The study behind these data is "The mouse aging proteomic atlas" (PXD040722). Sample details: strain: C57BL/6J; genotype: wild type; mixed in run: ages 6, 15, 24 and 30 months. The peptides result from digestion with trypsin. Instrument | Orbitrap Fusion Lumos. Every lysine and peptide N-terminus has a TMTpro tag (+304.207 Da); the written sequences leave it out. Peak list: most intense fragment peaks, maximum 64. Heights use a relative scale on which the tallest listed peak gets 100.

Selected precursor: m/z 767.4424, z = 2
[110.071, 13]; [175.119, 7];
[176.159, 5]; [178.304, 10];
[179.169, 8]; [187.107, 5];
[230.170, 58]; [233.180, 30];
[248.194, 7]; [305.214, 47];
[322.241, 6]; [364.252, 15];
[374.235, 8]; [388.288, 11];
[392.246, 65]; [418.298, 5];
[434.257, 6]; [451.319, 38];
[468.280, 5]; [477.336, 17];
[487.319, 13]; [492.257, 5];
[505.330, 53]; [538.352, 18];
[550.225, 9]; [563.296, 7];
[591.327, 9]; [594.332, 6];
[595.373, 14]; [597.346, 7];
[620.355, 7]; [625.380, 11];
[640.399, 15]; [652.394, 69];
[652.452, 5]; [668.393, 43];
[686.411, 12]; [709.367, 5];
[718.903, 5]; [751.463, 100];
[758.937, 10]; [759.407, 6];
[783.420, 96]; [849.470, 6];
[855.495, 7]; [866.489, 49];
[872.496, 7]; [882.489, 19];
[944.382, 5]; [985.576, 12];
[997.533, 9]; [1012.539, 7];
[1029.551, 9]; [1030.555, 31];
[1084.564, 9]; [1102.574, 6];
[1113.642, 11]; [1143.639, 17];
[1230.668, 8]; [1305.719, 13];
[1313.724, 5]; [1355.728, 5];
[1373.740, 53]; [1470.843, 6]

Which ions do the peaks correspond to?
305.214: tag ion; 364.252: a(1); 392.246: b(1); 451.319: y(1); 477.336: a(2); 487.319: b(2)-H2O; 505.330: b(2); 538.352: y(2); 595.373: y(3); 640.399: a(3); 652.394: y(4); 668.393: b(3); 751.463: y(5); 783.420: b(4); 849.470: y(6)-NH3; 866.489: y(6); 882.489: b(5); 1029.551: y(7)

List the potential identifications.
SLYN[Deamidated]VGGSK
Confidence: 0.99
Other contenders: -

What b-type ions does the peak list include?
b1, b2, b3, b4 and b5.

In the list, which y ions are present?
y1, y2, y3, y4, y5, y6 and y7.

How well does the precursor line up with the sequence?
We calculate m/z 767.4421, so the error is +0.5 ppm.